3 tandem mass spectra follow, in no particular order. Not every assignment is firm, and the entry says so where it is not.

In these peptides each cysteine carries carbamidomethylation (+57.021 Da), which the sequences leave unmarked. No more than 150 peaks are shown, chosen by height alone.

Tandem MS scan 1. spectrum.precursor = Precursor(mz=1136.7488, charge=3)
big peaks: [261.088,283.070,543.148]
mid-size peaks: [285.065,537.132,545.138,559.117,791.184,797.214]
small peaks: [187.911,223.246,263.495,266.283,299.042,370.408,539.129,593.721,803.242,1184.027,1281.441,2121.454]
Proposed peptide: unidentified
Observed mass: 3407.225 Da

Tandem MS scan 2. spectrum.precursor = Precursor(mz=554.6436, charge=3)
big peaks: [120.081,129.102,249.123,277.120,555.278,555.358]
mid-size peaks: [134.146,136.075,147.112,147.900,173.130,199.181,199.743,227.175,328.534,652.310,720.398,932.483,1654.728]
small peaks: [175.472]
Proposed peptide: FELLVKPDPALEYK, very likely, 90%
Cleavages seen: 4 of 13; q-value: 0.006; Observed mass: 1660.909 Da
Identified fragments:
mz,ion
147.11,y1
720.40,y6
932.48,y8
277.12,b2
129.10,y1-H2O
249.12,a2
199.18,int LL-CO
227.18,int LL
120.08,immonium F
136.08,immonium Y

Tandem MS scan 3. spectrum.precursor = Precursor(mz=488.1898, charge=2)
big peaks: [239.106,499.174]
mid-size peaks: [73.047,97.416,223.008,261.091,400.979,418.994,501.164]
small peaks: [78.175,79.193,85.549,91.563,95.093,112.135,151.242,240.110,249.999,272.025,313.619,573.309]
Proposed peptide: unknown
Observed mass: 974.365 Da

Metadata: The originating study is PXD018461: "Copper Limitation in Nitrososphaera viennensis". The sample was sourced from Nitrososphaera viennensis EN76. For digestion, trypsin was used. What were the spectra measured on? Q Exactive Plus. The peak lists were processed by MaxQuant, which moves fragments of known charge to their 1+ m/z.